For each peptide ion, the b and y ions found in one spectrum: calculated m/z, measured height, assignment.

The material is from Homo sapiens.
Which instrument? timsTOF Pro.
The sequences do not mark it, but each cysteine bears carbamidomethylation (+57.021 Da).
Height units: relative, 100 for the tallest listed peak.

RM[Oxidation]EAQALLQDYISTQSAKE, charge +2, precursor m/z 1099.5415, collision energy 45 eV
276.155	79	y2
347.193	42	y3
434.225	100	y4
632.282	64	b5
663.331	77	y6
703.319	22	b6
750.363	65	y7
816.403	38	b7
863.447	27	y8
929.487	26	b8
1026.510	28	y9
1057.546	10	b9
1172.573	47	b10
1335.636	10	b11
1448.720	52	b12

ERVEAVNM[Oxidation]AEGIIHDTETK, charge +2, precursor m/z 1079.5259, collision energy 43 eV
377.203	52	y3
514.262	93	b4
593.278	96	y5
684.367	50	b6
730.337	54	y6
843.421	100	y7
1013.526	43	y9

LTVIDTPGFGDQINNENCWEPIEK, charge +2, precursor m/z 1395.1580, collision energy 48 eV
427.292	49	b4
486.292	100	y4
542.318	50	b5
615.335	17	y5
643.366	35	b6
797.440	9	b8
944.509	28	b9
961.445	14	y7
1001.530	7	b10
1075.488	56	y8
1116.557	33	b11
1318.573	13	y10
1432.616	23	y11

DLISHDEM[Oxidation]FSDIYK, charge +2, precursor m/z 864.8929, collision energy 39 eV
229.118	61	b2
310.176	99	y2
342.202	46	b3
423.260	100	y3
429.234	20	b4
538.287	63	y4
566.293	38	b5
625.319	57	y5
681.320	63	b6
772.388	51	y6
810.363	19	b7
919.423	20	y7
957.398	20	b8
1048.466	24	y8
1104.467	20	b9
1163.493	39	y9
1191.499	18	b10
1300.551	13	y10
1306.526	27	b11
1387.583	45	y11
1419.610	9	b12
1500.667	9	y12
1582.673	15	b13

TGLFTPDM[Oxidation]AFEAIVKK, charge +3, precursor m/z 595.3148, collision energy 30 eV
272.160	63	b3
275.208	23	y2
374.276	38	y3
417.758	48	y7^2+
487.360	34	y4
520.277	30	b5
558.397	10	y5
584.308	43	y10^2+
632.834	100	y11^2+
683.358	28	y12^2+
687.440	78	y6
732.356	39	b7
756.892	66	y13^2+
834.508	71	y7
841.945	55	y15^2+
905.545	29	y8
1264.661	33	y11